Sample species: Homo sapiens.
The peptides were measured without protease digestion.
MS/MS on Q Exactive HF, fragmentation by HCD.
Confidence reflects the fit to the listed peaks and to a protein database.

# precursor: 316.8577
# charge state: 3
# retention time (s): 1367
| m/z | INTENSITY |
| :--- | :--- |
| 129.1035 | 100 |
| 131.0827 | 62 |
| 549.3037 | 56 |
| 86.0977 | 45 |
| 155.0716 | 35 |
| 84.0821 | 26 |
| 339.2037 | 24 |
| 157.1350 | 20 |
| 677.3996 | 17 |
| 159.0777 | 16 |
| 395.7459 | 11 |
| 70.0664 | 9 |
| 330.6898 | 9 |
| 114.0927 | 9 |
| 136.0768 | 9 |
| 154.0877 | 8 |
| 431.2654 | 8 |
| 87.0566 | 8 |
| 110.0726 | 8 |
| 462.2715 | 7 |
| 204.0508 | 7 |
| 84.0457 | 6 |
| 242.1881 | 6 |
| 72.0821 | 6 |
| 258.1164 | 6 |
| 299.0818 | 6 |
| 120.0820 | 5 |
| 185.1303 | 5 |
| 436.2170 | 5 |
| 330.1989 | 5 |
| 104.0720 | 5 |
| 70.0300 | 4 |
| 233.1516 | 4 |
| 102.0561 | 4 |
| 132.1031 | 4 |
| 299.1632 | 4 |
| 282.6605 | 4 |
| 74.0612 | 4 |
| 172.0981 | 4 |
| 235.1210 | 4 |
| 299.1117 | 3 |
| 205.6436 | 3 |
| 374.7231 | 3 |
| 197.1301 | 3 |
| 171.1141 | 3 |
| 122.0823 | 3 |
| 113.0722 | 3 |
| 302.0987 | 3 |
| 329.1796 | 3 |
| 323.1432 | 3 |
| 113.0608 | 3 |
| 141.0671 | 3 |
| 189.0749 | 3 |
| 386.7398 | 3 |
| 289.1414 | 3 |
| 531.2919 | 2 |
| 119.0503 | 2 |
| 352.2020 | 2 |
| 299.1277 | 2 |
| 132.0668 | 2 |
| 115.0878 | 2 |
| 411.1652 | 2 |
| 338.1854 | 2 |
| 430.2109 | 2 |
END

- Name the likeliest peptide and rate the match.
  SALKSSRSL, 0.99

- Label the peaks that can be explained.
  imm(K-17) at 84.0821, imm(L/I) at 86.0977, y1-18 at 114.0927, a2 at 131.0827, y1 at 132.1031, b2-18 at 141.0671, internal AL-28 at 157.1350, b2 at 159.0777, internal AL at 185.1303, internal LK at 242.1881, y6-18(2+) at 330.1989, y6-17(2+) at 330.6898, y6(2+) at 339.2037, y7-18(2+) at 386.7398, y7(2+) at 395.7459, y8(2+) at 431.2654, y4 at 462.2715, y5-18 at 531.2919, y5 at 549.3037, y6 at 677.3996

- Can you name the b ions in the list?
  b2.

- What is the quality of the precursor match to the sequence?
  Calc. m/z 316.8539, error +11.9 ppm.

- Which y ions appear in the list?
  y1, y4, y5, y6, y7 and y8.

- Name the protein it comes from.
  Large ribosomal subunit protein uL29m (MRPL47, Q9HD33), residues 15 to 23.